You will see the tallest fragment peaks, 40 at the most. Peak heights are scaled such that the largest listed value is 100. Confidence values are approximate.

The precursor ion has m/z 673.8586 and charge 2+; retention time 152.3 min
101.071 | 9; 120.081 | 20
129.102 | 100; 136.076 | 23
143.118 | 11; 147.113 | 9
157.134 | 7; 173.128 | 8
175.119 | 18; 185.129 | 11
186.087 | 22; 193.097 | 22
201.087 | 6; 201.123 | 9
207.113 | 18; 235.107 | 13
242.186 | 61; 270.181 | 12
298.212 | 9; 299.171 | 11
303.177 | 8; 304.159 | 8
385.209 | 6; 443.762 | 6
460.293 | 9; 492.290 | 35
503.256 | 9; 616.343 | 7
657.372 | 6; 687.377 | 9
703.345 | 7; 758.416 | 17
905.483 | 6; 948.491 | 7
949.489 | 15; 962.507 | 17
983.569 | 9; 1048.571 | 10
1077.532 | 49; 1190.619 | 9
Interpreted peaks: 175.119 = y1 +R; 303.177 = y2 +Q; 503.256 = y4 +AE; 616.343 = y5 +I; 687.377 = y6 +A; 758.416 = y7 +A; 905.483 = y8 +F; 962.507 = y9 +G; 1077.532 = y10 +D; 1190.619 = y11 +I; 270.181 = b2 +[Carbamidomethyl]-VI; 385.209 = b3 +D; 129.102 = a1; 242.186 = a2; 157.134 = int. AI-CO; 185.129 = int. AI; 201.087 = int. AE; 101.071 = immonium Q; 120.081 = immonium F
Top hit: [Carbamidomethyl]-VIDGFAAIAEQR
Reliability: 80%

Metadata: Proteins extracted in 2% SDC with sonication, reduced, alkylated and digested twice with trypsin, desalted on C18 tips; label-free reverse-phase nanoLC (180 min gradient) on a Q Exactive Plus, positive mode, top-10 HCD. Sample conditions: organism: Synechococcus; treatment: cyanophage infection. Enzyme: trypsin. Precursors were fragmented using HCD.